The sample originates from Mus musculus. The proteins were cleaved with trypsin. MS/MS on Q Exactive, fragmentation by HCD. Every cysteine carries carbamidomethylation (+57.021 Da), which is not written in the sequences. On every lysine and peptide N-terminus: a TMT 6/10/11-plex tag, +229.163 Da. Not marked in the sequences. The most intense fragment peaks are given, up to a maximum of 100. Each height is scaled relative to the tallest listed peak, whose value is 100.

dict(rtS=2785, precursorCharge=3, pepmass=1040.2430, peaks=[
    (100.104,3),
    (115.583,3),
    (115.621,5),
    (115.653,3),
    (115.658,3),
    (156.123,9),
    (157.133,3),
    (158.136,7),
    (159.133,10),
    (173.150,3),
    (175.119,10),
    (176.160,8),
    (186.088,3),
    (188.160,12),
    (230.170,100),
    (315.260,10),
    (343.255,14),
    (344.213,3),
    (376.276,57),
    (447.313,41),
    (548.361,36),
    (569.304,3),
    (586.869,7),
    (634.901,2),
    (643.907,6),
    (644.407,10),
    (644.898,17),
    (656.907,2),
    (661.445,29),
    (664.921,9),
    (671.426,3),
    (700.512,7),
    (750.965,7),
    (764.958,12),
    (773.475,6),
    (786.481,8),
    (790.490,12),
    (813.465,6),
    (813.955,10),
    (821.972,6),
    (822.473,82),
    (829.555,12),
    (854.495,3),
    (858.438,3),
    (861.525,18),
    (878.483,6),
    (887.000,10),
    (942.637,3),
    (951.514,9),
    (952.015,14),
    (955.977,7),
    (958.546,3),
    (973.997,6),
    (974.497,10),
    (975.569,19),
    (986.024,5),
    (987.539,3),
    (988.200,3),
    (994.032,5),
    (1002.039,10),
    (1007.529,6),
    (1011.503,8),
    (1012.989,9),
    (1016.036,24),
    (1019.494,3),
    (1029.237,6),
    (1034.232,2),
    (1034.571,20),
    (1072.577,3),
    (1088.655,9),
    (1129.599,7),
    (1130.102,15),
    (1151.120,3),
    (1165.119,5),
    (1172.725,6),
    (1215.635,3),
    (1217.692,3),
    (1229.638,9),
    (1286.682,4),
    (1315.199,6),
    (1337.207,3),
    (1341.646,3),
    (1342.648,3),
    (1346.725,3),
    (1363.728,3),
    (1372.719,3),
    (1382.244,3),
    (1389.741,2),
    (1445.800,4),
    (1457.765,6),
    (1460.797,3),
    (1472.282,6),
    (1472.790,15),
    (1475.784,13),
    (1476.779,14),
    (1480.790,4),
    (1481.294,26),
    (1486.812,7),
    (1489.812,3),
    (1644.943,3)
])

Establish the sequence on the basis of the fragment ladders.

The precursor sits at m/z 1040.2430 with charge 3+, so the neutral mass is 3117.707 Da.

y series, C-terminal end first, starting from the mass of water plus a proton (19.018):
y1 376.276: +357.258 = K(+229.16)
y2 447.313: +71.037 = A
y3 548.361: +101.048 = T
y4 661.445: +113.084 = L/I
y5 790.490: +129.045 = E
y6 861.525: +71.035 = A
y7 975.569: +114.044 = N
y8 1088.655: +113.086 = L/I
y9 1217.692: +129.037 = E
y10 1346.725: +129.033 = E
y11 1475.784: +129.059 = E
From the end of the y ladder to the whole peptide (MH+): 1642.93 = a stretch that the mass alone does not identify

b ladder (N-terminus first), start = proton (1.007):
b1 343.255: +342.248 = L/I with the terminal +229.16
b2 700.512: +357.257 = K(+229.16)
b3 829.555: +129.043 = E
b4 942.637: +113.082 = L/I
b6 1172.725: +230.088 = a gap that fits E + T (order open)

Given the precursor mass, the b ion at 1172.725 and the y ion at 1475.784 break bonds that are 471.21 apart: a stretch that the mass alone does not identify

So far the sequence reads LKEL{230.088}{471.21}EEELNAELTAK, with masses in place of the unread parts. Any L could be I.

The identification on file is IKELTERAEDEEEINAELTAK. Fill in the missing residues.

Gap 230.088 -> TE (230.090)
Gap 471.21 -> RAED (471.208)
Whole peptide: calculated 3117.701 Da, measured 3117.707.

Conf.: firm
Fragment assignments: 186.088 int NA; 230.170 whole tag; 315.260 a1; 343.255 b1; 376.276 y1; 447.313 y2; 548.361 y3; 586.869 b6^2; 661.445 y4; 664.921 b7^2; 700.512 b2; 764.958 b9^2; 790.490 y5; 813.465 b10-18^2; 813.955 b10-17^2; 822.473 b10^2; 829.555 b3; 861.525 y6; 878.483 b11-17^2; 887.000 b11^2; 942.637 b4; 951.514 b12^2; 952.015 b12^2+i; 958.546 y7-17; 973.997 y15^2; 974.497 y15^2+i; 975.569 y7; 1007.529 b13-17^2; 1016.036 b13^2; 1034.232 precursor-18^3; 1034.571 precursor-17^3; 1072.577 b14^2; 1088.655 y8; 1129.599 b15^2; 1130.102 b15^2+i; 1165.119 b16^2; 1172.725 b6; 1217.692 y9; 1229.638 b17^2; 1346.725 y10; 1457.765 y11-18; 1475.784 y11; 1476.779 y11+i